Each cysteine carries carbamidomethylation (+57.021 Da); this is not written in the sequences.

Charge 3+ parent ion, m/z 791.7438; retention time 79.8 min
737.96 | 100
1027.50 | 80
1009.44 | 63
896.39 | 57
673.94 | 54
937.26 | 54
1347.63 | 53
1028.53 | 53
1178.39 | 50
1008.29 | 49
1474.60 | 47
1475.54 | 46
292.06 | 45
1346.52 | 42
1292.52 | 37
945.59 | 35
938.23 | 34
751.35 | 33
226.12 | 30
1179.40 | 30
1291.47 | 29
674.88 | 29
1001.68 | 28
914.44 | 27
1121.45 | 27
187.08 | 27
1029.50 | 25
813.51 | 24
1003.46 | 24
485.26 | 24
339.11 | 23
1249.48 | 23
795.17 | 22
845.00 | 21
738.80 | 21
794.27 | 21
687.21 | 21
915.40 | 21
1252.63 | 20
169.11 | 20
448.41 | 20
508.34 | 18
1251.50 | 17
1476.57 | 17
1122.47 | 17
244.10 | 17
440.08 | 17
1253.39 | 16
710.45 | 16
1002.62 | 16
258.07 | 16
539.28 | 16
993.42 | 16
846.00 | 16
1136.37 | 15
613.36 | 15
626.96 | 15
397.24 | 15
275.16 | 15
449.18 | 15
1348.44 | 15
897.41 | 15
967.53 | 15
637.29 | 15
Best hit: GGEQLTVTLPAGIAWNETEMKK (90%)
Mods: none
Molecular formula: C104H169N27O34S
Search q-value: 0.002
Protein: Copper amine oxidase domain protein (HMPREF0389_01546, D6GTV7)
Location: 181-202
Precursor neutral mass: 2372.210 Da
Residues whose order the peaks leave open: G1-E3, T6-V7, P10-G12, A14-M20
Ions assigned: 737.96 [y13^2+]; 1474.60 [y13]; 1475.54 [y13 iso1]; 226.12 [b3-18]; 1001.68 [y18^2+]; 485.26 [b5]; 1249.48 [y10]; 845.00 [y15^2+]; 794.27 [y14^2+]; 244.10 [b3]; 1136.37 [y9]; 275.16 [y2]

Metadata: Organism of origin: Filifactor alocis. Experimental condition: material: cells; medium: fastidious anaerobe agar; time: 3 days; extract: tryptic digest (PreOmics iST). The peptides result from digestion with trypsin. The instrument in this experiment was Orbitrap Fusion; ions were fragmented by HCD. Low-resolution MS/MS; allow 0.5 m/z on fragment masses.